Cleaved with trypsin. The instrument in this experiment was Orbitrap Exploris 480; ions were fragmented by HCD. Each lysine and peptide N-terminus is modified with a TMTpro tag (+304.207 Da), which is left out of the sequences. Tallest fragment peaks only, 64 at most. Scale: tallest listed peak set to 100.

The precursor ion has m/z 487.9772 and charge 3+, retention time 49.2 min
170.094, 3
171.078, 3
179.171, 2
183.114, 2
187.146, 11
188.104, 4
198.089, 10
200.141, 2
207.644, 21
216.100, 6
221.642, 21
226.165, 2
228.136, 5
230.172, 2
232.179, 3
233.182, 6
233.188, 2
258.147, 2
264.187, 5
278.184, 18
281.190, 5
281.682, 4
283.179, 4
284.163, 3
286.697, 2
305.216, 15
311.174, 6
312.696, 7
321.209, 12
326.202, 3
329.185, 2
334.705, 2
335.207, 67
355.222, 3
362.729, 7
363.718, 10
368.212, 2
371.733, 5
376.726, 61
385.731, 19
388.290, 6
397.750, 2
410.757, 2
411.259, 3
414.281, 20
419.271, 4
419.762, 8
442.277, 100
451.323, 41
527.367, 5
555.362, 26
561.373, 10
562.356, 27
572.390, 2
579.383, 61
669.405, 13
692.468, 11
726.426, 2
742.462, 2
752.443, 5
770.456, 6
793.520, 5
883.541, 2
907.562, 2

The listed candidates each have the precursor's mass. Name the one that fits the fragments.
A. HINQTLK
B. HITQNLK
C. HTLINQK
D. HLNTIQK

The answer is D, HLNTIQK. The number of matched b and y ions is 10 for A, 7 for B, 6 for C and 15 for D.

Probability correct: 99%
Fragment assignments: b(1) at 442.28 | b(3)^2+ at 335.21 | y(2) at 579.38 | b(4)-H2O^2+ at 376.73 | y(1) at 451.32 | y(2)-NH3 at 562.36 | b(2) at 555.36 | b(1)^2+ at 221.64 | a(1) at 414.28 | b(4)^2+ at 385.73 | b(2)^2+ at 278.18 | whole tag at 305.22 | b(3) at 669.41 | y(3) at 692.47 | int NT-H2O at 198.09 | y(2)-H2O at 561.37 | b(4) at 770.46 | int NT at 216.10 | int LNT-H2O at 311.17 | a(2) at 527.37 | b(4)-H2O at 752.44 | y(4) at 793.52 | int LN at 228.14 | y(2)-NH3^2+ at 281.68 | int NT-CO at 188.10 | b(3)-H2O^2+ at 326.20 | int LNT at 329.19 | a(4) at 742.46 | int LN-CO at 200.14 | y(5) at 907.56 | y(1)^2+ at 226.17 | b(5) at 883.54